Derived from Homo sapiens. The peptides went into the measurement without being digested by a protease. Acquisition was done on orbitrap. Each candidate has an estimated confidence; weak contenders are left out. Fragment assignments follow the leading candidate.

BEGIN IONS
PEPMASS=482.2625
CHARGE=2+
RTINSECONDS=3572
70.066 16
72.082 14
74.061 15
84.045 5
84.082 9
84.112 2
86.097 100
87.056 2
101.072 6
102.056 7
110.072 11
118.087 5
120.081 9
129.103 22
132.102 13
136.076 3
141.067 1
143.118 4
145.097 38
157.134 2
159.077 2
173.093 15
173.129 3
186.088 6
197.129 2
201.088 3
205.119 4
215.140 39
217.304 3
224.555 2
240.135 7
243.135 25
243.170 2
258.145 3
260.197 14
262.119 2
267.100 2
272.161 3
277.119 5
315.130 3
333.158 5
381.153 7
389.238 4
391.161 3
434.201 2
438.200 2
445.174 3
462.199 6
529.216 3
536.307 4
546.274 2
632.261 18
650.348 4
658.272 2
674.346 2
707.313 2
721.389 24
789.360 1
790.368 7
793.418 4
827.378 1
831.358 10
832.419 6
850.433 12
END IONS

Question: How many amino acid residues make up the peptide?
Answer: Length: 8 residues.

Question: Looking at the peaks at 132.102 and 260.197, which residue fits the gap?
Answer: A residue mass of 128.095, that of lysine (K), matches the observed gap of 128.095.

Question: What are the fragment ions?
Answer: y1+ +I = 132.10 | y2+ +K = 260.20 | y3+ +E = 389.24 | y4+ +F = 536.31 | y5+ +N = 650.35 | y6+ +A = 721.39 | y7+ +E = 850.43 | b2+ +LE = 243.14 | b7+ = 832.42 | y2-NH3+ = 243.17 | a2+ = 215.14 | int EA-CO = 173.09 | int AN = 186.09 | int EA = 201.09 | int EK-H2O = 240.14 | int EK = 258.15 | int NF = 262.12 | int FE = 277.12 | int EAN = 315.13 | int ANF = 333.16 | int NFE = 391.16 | int EANF = 462.20 | immonium E-H2O = 84.05 | immonium K-NH3 = 84.08 | immonium L/I = 86.10 | immonium N = 87.06 | immonium E = 102.06 | immonium F = 120.08

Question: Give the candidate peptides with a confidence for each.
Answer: LEANFEKI
Confidence in the match: 99%
Other candidates: nothing close

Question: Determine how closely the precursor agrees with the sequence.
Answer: The mass error is +3.3 ppm, as the calculated m/z is 482.2609.

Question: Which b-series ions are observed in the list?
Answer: b2 and b7.

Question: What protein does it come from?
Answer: V-type proton ATPase 116 kDa subunit a 1 (ATP6V0A1, Q93050), residues 97 to 104.